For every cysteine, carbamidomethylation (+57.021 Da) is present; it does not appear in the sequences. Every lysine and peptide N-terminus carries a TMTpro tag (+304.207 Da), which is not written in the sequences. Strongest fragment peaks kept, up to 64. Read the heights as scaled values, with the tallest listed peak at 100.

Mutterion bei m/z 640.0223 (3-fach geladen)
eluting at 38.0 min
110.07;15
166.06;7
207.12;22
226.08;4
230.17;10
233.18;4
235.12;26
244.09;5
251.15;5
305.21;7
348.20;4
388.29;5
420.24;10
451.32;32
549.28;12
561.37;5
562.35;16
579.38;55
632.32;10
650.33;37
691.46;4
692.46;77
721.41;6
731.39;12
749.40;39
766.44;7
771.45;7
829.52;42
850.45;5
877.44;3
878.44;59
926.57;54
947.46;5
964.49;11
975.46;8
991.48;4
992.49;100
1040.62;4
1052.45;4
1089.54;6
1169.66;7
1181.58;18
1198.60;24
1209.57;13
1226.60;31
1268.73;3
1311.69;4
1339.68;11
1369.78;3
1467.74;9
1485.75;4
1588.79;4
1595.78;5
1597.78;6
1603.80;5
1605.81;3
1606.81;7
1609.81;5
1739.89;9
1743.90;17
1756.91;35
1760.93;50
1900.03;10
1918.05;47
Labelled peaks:
451.32: y1
579.38: y2
692.46: y3
829.52: y4
926.57: y5
1040.62: y6
1169.66: y7
1268.73: y8
1369.78: y9
420.24: b1
549.28: b2
650.33: b3
749.40: b4
878.44: b5
992.49: b6
1089.54: b7
1226.60: b8
1339.68: b9
1467.74: b10
561.37: y2-H2O
562.35: y2-NH3
632.32: b3-H2O
731.39: b4-H2O
975.46: b6-NH3
1209.57: b8-NH3
721.41: a4
850.45: a5
964.49: a6
1198.60: a8
1311.69: a9
1918.05: p
207.12: internal PH-CO
226.08: internal EN-H2O
235.12: internal PH
244.09: internal EN
251.15: internal HL
348.20: internal PHL
110.07: immonium H
305.21: cleaved tag
Peptide: DETVENPHLQK
How sure: 0.99
PTMs: only the fixed ones
Molecular formula: C71[13C]14H138N18[15N]4O27
Precursor mass error: -0.1 ppm
Matched intensity: 78%
Backbone bonds with an ion: 10 of 10
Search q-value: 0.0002
From protein: Protein SCAI (Scai, A0A8I6GB80)
Protein's organism: Rattus norvegicus
Neutral mass: 1917.045 Da

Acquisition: Species of origin: Rattus norvegicus. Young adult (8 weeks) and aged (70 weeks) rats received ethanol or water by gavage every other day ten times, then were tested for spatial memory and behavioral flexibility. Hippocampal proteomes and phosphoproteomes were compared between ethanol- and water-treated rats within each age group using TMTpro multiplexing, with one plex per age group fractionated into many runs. The sample: material: hippocampus; time: young adult (8 weeks old at start); tmt mix: ethanol gavage and water gavage rats; fraction: 14. Digest: trypsin. Which instrument? Q Exactive HF.